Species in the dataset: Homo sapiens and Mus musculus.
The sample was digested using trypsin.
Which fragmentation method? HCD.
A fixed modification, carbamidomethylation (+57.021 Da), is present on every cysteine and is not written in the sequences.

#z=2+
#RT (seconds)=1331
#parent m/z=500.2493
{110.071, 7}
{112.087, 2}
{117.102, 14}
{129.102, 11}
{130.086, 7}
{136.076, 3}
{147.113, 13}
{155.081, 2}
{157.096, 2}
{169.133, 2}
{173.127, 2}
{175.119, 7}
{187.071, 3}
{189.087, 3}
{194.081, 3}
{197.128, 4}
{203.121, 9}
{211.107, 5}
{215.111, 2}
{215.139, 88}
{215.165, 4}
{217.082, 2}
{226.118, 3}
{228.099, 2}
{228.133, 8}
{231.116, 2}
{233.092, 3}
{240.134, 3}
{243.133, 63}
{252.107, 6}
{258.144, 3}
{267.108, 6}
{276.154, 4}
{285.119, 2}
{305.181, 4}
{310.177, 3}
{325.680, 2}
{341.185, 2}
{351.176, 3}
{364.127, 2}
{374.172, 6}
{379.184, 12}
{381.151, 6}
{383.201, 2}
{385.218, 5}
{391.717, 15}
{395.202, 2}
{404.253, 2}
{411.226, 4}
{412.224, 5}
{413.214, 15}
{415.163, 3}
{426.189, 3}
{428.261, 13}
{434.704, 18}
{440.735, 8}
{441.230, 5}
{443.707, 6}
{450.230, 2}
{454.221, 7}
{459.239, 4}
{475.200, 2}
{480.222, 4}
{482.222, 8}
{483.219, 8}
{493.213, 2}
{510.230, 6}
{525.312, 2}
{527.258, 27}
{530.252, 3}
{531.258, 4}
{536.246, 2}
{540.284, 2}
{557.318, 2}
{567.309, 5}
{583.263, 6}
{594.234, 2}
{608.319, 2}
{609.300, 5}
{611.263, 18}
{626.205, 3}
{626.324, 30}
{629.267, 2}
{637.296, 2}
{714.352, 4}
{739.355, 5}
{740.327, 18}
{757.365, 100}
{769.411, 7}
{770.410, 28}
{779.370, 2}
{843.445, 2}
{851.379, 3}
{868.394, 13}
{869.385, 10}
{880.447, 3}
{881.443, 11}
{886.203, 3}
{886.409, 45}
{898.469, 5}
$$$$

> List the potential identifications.
LEMVNHEK
Est. probability: 0.99
Close rivals: none

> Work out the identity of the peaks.
757.37	y6
215.14	a2
243.13	b2
886.41	y7
626.32	y5
527.26	y4
740.33	y6-NH3
434.70	y7-H2O^2
413.21	y3
147.11	y1
868.39	y7-H2O
379.18	y6^2
129.10	y1-H2O
869.39	y7-NH3
203.12	MV-CO internal
110.07	imm H
130.09	y1-NH3
374.17	b3
510.23	y4-NH3
267.11	HE internal
252.11	NH internal
381.15	NHE internal
443.71	y7^2
739.36	y6-H2O
609.30	y5-NH3
276.15	y2
480.22	VNHE internal
351.18	VNH internal
258.14	y2-H2O
231.12	MV internal
395.20	y3-H2O
608.32	y5-H2O

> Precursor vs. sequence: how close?
Computed m/z 500.2500, giving -1.5 ppm error.

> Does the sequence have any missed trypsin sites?
Zero.

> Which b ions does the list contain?
b2 and b3.

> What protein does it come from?
Neurofilament medium polypeptide (NEFM, P07197, Homo sapiens), residues 161 to 168 (not unique: other genes encoding it, 1).